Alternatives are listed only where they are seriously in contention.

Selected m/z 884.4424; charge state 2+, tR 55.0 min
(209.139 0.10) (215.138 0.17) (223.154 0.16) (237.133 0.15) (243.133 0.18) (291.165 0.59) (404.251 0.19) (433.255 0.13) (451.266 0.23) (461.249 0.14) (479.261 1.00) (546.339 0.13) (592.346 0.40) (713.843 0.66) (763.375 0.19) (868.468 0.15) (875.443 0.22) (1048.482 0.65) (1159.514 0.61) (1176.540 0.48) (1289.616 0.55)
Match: EIVHIQGGQCGNQIGSK
Estimated confidence: 0.90
Alternatives: none close
Elemental formula: C73H122N24O25S
Calculated mass: 1766.8734 Da
Precursor mass error: -1.8 ppm
Intensity explained: 92%
Bond coverage: 7 of 16
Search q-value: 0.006
Precursor neutral mass: 1766.870 Da
Annotated peaks:
209.139  internal-VH-CO
215.138  a2
237.133  internal-VH
243.133  b2
291.165  y3
404.251  y4
451.266  a4
461.249  b4-H2O
479.261  b4
592.346  b5
713.843  y14^2+
763.375  y15^2+
875.443  parent-H2O^2+
1048.482  y11
1159.514  y12-NH3
1176.540  y12
1289.616  y13

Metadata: The digest was prepared with trypsin. Note that the instrument was Q Exactive.